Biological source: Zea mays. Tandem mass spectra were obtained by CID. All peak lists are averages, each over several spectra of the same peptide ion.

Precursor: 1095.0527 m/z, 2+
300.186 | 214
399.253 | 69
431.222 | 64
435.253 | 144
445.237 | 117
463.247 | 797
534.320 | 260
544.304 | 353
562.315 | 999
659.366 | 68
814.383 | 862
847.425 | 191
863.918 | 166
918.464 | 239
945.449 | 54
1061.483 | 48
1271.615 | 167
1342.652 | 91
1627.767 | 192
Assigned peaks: 300.186 is b3, 435.253 is a4, 445.237 is b4-H2O, 463.247 is b4, 534.320 is a5, 544.304 is b5-H2O, 562.315 is b5, 659.366 is b6, 814.383 is y15 2+, 847.425 is b8, 863.918 is y16 2+, 918.464 is b9, 945.449 is y17 2+, 1061.483 is y9, 1271.615 is y11, 1342.652 is y12, 1627.767 is y15
Proposed peptide: SVLYVPGMAPLSNEEIMNPK [90%]
Chemical formula: C97H157N23O30S2
Explained intensity: 97%
Residues the ladder does not order: S1-L3, G7-M8, P10-L11, S12-K20